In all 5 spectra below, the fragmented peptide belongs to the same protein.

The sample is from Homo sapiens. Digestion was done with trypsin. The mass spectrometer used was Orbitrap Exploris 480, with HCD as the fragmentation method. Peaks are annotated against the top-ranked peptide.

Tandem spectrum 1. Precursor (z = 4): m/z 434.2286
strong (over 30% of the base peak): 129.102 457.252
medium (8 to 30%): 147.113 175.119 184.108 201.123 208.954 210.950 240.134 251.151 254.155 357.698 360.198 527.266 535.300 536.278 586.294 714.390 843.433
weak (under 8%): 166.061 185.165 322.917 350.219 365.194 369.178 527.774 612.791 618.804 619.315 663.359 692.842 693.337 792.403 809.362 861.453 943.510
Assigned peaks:
175.12: y1
185.17: a2
251.15: int. LH
350.22: b3
357.70: y6^2
360.20: y3
365.19: int. LHN
457.25: y4
527.27: y9-H2O^2
535.30: b5
536.28: y9^2
586.29: y5
663.36: b6
692.84: y12^2
714.39: y6
792.40: b7
843.43: y7
Putative peptide: VLHNAQEVEKEPGQR
Match confidence: 99%

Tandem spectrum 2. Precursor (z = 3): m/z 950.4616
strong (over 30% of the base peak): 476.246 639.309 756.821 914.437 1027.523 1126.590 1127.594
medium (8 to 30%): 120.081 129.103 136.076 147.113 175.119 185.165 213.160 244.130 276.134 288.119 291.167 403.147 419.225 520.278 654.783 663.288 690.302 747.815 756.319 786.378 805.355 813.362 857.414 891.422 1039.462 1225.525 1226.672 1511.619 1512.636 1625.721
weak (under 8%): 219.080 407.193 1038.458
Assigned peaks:
120.08: F immonium
129.10: y1-H2O
136.08: Y immonium
147.11: y1
185.17: int. LV-CO
213.16: int. LV
219.08: int. AM[+15.9949]
244.13: b2
276.13: int. GAF
288.12: int. ADT
291.17: y3
403.15: int. DTAD
407.19: b3
419.23: y4
476.25: y5
520.28: b4
639.31: y6
663.29: b12^2
756.32: b14^2
786.38: y7
857.41: y8
891.42: b8
914.44: y9
1027.52: y10
1038.46: b9
1126.59: y11
1127.59: y11 M+1
Putative peptide: KDYLNEGAM[+15.9949]ADTADLVVLGAFYGQGSK
Match confidence: 99%

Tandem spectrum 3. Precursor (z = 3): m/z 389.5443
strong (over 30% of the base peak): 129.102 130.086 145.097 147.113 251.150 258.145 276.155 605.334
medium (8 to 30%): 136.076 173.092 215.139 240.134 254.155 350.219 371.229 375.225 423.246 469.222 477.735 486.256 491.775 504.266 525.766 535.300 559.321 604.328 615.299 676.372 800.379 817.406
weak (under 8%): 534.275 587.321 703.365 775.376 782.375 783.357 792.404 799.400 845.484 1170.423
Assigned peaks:
129.10: y1-H2O
130.09: y1-NH3
147.11: y1
251.15: int. LH
258.15: y2-H2O
276.16: y2
350.22: b3
375.23: y3
469.22: y8-NH3^2
477.74: y8^2
486.26: y4-H2O
504.27: y4
525.77: y9-NH3^2
534.28: y9^2
535.30: b5
615.30: y5-NH3
703.37: y6
775.38: b7-NH3
792.40: b7
799.40: y7-H2O
800.38: y7-NH3
817.41: y7
Putative peptide: VLHNAQEVEK
Match confidence: 99%

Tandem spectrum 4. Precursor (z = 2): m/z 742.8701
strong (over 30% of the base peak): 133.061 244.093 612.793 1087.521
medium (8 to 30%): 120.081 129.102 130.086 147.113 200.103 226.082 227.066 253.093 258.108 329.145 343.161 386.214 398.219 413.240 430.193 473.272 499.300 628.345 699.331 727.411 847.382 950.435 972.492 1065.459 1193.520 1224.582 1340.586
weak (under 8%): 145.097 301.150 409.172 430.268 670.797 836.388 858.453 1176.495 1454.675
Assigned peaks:
120.08: F immonium
386.21: y3
398.22: b3
499.30: y4
612.79: y10^2
628.35: y5
727.41: y6
858.45: y7
972.49: y8
1087.52: y9
1224.58: y10
Putative peptide: FLHDNMVEIPNR
Match confidence: 99%

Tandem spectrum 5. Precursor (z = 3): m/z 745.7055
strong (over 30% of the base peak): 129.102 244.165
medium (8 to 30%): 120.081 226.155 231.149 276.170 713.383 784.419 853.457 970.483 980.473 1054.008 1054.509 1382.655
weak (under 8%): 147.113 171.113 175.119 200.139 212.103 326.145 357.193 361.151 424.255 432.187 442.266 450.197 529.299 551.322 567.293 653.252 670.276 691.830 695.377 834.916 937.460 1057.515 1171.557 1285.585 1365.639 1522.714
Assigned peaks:
120.08: F immonium
129.10: y1-H2O
147.11: y1
200.14: int. AK
212.10: int. PN
226.16: y2-H2O
244.17: y2
276.17: b2
326.15: int. PNN
357.19: y7^2
424.26: y4-H2O
442.27: y4
529.30: y5
567.29: b5
691.83: y14^2
695.38: y7-H2O
713.38: y7
784.42: y8
834.92: y17^2
853.46: b8
970.48: y10
980.47: y20^2
1054.01: y21^2
1054.51: y21^2 M+1
1057.52: y11
1171.56: y12
1382.66: y14
1522.71: b15
Putative peptide: KFSGFSAKPNNSGEAPSSPTPK
Match confidence: 99%

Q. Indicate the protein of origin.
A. DNA ligase 3 (LIG3, P49916).

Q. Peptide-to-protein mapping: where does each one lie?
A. KFSGFSAKPNNSGEAPSSPTPK (225-246), VLHNAQEVEK (454-463), VLHNAQEVEKEPGQR (454-468), FLHDNMVEIPNR (616-627), KDYLNEGAMADTADLVVLGAFYGQGSK (678-704).

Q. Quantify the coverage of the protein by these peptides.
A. Coverage 8% (76/1009 residues).